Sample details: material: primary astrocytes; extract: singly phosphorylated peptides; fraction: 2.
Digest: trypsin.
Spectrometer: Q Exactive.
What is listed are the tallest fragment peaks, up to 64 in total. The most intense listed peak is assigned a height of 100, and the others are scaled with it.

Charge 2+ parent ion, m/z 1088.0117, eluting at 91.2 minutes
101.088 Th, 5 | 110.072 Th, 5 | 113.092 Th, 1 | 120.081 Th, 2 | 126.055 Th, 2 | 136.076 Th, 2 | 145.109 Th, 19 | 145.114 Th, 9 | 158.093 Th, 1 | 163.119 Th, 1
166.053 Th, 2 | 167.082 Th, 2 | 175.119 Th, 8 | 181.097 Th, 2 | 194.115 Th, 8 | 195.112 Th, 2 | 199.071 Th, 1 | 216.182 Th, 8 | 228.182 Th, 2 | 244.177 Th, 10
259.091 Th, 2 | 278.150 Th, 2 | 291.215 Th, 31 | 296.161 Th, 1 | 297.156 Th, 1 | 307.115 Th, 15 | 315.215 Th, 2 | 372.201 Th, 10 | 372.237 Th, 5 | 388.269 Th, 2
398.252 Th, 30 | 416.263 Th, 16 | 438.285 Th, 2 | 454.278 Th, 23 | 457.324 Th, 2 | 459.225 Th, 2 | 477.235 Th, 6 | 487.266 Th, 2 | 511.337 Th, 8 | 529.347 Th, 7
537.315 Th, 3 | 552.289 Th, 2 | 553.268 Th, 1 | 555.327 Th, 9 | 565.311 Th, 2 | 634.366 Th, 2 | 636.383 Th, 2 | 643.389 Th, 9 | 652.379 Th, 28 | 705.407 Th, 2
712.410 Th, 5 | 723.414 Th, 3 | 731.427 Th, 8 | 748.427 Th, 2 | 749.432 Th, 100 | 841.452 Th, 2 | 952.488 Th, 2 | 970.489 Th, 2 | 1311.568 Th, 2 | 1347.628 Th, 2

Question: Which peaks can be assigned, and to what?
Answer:
291.215 y1
454.278 y2
555.327 y3
652.379 y4
749.432 y5
244.177 b1
315.215 b2
416.263 b3
529.347 b4
643.389 b5
1311.568 b10
537.315 y3-H2O
634.366 y4-H2O
731.427 y5-H2O
1347.628 y10-H2O
398.252 b3-H2O
511.337 b4-H2O
712.410 b6-H3PO4
841.452 b7-H3PO4
970.489 b8-H3PO4
216.182 a1
388.269 a3
195.112 internal PP
259.091 internal EE
278.150 internal PPT-H2O
296.161 internal PPT
459.225 internal PPTY
136.076 Imm-Y
145.109 tag ion

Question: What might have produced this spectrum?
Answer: [+144.1021]-VATLNS[+79.9663]EEENDPPTYK[+144.1021]
Confidence in the match: very high